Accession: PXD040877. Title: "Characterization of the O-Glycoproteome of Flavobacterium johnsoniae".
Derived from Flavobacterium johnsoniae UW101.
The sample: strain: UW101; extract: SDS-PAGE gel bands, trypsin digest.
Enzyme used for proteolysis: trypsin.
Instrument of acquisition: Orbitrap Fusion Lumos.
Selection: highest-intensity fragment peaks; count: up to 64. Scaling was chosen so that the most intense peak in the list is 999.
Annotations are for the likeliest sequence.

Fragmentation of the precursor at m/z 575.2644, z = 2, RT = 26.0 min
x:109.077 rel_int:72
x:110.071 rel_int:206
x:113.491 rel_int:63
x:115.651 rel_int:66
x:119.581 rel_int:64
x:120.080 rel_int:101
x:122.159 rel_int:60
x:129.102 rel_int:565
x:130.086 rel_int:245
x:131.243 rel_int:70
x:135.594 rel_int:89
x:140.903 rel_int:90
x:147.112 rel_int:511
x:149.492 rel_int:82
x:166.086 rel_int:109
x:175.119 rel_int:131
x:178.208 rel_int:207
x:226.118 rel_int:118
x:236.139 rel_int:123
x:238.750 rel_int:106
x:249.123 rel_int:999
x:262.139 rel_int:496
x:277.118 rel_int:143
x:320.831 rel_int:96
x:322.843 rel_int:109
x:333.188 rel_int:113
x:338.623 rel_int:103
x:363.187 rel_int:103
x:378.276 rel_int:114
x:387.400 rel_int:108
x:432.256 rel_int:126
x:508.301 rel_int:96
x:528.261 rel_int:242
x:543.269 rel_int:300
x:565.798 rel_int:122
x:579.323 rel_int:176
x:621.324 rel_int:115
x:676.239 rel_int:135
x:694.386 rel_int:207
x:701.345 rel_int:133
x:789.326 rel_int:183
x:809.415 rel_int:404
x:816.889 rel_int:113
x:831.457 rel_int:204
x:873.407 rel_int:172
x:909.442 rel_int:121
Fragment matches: 147.112 (y1 +K), 262.139 (y2 +D), 621.324 (y5 +M[Oxidation]LV), 873.407 (y7 +DH), 277.118 (b2 +[Delta:H(2)C(2)]-SY), 676.239 (b5 +DHM[Oxidation]), 338.623 (b5 2+), 789.326 (b6 +L), 129.102 (y1-H2O), 130.086 (y1-NH3), 694.386 (y6-CH4SO), 809.415 (y7-CH4SO), 249.123 (a2), 543.269 (precursor-CH4SO 2+), 110.071 (imm(H))
Best match: [Delta:H(2)C(2)]-SYDHM[Oxidation]LVDK
Probability: 0.80
Precursor neutral mass: 1148.514 Da